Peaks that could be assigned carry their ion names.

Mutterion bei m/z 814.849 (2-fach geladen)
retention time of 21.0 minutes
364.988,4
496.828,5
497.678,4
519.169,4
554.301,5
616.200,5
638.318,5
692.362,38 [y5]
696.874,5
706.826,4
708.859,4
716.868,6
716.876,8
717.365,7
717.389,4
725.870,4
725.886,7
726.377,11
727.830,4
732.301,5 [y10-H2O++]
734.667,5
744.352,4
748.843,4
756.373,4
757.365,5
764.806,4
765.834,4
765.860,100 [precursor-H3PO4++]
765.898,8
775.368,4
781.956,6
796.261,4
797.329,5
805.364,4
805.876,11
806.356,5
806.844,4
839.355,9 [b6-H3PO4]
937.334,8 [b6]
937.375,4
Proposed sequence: FRRS(+79.97)ET(+79.97)PPHWR
Estimated confidence: tentative
Observed mass: 1627.683 Da

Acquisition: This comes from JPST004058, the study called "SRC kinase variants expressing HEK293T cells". Sampled organism(s): Homo sapiens. The sample: strain: HEK293T; material: cell lysate; extract: TiO2 phosphopeptide enrichment. enzyme=trypsin.